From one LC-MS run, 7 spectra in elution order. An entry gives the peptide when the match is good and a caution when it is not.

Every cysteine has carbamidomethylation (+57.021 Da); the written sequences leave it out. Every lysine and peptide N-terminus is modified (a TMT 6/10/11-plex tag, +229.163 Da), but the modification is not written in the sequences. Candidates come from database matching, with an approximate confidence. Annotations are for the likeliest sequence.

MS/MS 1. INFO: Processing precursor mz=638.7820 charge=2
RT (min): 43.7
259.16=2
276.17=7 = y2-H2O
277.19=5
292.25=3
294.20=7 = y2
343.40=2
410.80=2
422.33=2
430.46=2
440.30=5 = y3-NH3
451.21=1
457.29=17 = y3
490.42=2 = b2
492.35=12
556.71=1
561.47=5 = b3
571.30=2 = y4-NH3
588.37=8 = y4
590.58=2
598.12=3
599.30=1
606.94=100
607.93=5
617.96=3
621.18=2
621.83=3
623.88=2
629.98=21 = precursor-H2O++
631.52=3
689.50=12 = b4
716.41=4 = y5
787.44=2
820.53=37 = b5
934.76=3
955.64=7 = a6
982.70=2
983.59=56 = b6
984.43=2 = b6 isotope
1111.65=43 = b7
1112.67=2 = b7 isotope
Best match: EMAQMYQM(ox)
Assignment confidence: 99%
Calculated mass: 1275.5501 Da | Matched intensity: 59% | Backbone bonds with an ion: 6 of 7

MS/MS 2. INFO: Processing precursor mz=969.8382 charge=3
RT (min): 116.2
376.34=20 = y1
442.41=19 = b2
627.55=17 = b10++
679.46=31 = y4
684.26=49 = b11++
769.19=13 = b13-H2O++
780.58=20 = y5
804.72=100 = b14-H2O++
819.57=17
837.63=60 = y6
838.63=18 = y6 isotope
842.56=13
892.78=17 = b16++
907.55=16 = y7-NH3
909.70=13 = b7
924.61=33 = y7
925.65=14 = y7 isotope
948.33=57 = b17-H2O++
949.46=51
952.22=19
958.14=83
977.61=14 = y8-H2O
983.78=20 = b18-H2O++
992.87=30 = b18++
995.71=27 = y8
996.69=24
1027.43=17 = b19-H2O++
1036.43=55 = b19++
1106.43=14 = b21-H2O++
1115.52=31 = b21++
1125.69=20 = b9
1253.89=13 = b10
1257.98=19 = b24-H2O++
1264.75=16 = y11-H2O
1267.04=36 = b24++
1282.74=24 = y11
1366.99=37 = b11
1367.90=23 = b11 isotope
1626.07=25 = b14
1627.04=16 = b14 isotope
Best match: VIPAADLSEQISTAGTEASGTGN(deam)MK
Assignment confidence: 85%
Runners-up: none of these, 15%
Calculated mass: 2906.4949 Da | Matched intensity: 82% | Backbone bonds with an ion: 13 of 24

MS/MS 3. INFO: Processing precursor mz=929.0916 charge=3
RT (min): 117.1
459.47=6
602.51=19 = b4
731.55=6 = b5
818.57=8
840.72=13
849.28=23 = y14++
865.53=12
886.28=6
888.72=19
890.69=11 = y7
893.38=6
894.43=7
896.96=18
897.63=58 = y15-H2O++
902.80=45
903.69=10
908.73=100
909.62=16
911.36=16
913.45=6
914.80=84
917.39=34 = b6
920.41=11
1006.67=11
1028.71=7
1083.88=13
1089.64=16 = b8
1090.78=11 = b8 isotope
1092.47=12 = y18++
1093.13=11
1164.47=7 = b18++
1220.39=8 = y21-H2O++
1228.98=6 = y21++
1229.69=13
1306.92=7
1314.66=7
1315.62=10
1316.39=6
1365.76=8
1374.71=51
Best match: VTGDEWGDNYYLVGPYTEQGVR, carrying a calcium ion in place of two protons (+37.947 Da) at an undetermined site
Assignment confidence: 40%
Runners-up: none of these, 60%

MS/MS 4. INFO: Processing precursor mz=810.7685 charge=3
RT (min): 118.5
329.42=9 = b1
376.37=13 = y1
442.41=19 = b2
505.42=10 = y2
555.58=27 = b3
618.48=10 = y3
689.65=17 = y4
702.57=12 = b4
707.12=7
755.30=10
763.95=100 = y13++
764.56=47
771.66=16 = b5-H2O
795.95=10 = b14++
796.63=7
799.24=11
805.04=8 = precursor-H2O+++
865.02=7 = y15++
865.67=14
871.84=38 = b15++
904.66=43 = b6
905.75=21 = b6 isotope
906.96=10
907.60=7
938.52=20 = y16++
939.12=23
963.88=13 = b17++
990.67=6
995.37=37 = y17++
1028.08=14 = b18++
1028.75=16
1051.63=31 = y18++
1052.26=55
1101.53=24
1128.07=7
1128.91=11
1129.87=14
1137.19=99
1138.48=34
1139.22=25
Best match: VLLFSDGNSQGATAEAIEK and a sodium ion in place of a proton (+21.982 Da), position not fixed by the fragments
Assignment confidence: 90%

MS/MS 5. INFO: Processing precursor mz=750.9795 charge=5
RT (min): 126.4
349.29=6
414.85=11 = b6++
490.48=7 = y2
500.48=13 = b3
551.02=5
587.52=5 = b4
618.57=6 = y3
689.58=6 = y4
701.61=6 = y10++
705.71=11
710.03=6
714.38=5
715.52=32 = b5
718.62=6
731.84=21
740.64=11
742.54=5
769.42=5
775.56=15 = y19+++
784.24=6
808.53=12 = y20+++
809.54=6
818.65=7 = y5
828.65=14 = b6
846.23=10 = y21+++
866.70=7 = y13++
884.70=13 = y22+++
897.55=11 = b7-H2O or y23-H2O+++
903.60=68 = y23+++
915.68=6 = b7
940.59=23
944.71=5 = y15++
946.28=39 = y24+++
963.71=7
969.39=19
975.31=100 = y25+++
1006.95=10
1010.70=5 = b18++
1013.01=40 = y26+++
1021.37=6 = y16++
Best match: AAQSQLSQGDLVVAIDGVNTDTMTHLEAQNK and a calcium ion in place of two protons (+37.947 Da), position not fixed by the fragments
Assignment confidence: 90%

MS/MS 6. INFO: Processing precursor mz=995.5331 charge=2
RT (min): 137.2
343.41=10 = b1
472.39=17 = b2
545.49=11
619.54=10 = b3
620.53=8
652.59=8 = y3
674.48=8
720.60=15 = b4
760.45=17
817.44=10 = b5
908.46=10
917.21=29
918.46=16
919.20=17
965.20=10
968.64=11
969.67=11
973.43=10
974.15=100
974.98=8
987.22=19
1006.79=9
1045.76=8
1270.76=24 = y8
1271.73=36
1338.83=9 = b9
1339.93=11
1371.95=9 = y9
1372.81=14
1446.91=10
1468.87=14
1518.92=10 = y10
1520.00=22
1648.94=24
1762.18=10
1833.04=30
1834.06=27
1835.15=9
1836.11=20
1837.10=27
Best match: IEFTPEQIEEFK, carrying a sodium ion in place of a proton (+21.982 Da) at an undetermined site
Assignment confidence: 90%

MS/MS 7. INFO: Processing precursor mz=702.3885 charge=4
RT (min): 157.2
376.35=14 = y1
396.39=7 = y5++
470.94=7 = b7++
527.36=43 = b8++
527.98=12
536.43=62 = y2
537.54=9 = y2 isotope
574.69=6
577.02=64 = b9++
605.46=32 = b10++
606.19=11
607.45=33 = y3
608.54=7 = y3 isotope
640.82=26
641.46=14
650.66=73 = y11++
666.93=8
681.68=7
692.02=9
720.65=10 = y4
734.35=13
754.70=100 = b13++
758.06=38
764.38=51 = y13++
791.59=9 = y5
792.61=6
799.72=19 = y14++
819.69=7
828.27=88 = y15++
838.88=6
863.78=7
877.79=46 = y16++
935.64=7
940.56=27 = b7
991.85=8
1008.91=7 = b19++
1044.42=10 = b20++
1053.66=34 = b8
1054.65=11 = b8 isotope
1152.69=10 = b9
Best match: NFYGGN(deam)GIVGAQVPLGAGIALACK
Assignment confidence: 70%
Runners-up: N(deam)FYGGNGIVGAQVPLGAGIALACK, 15%

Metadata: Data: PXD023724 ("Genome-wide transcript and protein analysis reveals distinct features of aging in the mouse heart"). Organism of origin: Mus musculus. Whole hearts lysed in SDS buffer, reduced/alkylated, methanol/chloroform precipitated, Lys-C/trypsin digested, TMT 10-plex labelled, basic reversed-phase fractionated into 24 fractions, LC-MS/MS on Orbitrap Fusion. Experimental condition: strain: Diversity Outbred; material: heart; mixed in run: 10 mice of ages 6, 12 and 18 months, both sexes. Digest: trypsin. Fragment spectra were generated by CID and measured on Orbitrap Fusion. Fragment tolerance: 0.5 m/z.